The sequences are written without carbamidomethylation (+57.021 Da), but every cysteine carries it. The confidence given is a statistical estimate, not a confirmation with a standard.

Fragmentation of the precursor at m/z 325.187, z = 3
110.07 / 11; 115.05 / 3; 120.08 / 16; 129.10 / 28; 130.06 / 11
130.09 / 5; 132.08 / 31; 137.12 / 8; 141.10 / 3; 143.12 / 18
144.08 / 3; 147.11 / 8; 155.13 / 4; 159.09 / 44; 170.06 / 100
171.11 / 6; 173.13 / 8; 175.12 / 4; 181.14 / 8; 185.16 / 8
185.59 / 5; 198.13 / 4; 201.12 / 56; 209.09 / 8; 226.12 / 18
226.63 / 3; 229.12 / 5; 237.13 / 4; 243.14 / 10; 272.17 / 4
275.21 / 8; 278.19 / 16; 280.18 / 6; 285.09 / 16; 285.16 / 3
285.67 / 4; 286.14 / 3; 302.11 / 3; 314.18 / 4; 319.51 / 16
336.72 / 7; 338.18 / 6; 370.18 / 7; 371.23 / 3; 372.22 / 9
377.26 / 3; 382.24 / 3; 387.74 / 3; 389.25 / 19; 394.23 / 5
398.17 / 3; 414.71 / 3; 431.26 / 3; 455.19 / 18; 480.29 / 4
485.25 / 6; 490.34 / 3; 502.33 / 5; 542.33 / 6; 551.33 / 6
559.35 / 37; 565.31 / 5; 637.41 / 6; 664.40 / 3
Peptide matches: {"WDLGLNKK": "99%"}
Molecular formula: C45H72N12O12; Theoretical neutral mass: 972.5393 Da; Share of listed intensity explained: 31%; Bonds covered: 7 of 7; Source protein: Regulator of nonsense transcripts 1 (UPF1, Q92900); Species: Homo sapiens; Observed mass: 972.539 Da; Order not fixed by the main ion series: none
Peak identities:
| m/z | ion |
|---|---|
| 129.10 | y1-H2O |
| 130.09 | y1-NH3 |
| 147.11 | y1 |
| 159.09 | W immonium |
| 275.21 | y2 |
| 280.18 | y5 2+ |
| 285.16 | int(GLN) |
| 286.14 | int(DLG) |
| 302.11 | b2 |
| 319.51 | prec-NH3 3+ |
| 336.72 | y6 2+ |
| 372.22 | y3-NH3 |
| 389.25 | y3 |
| 394.23 | y7 2+ |
| 502.33 | y4 |
| 542.33 | y5-NH3 |
| 559.35 | y5 |

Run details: The sample under study is from Homo sapiens. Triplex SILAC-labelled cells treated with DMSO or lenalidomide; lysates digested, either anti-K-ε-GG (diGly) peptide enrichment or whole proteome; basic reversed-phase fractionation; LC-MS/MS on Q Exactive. Sample conditions: extract: whole proteome; method: triplex SILAC (light/medium/heavy), basic reversed-phase fractionation, Q Exactive; silac mix: light lenalidomide 1 uM, medium lenalidomide 10 uM, heavy DMSO; fraction: 11. Peptides were produced with trypsin as the protease. The technique used to fragment the peptides was HCD.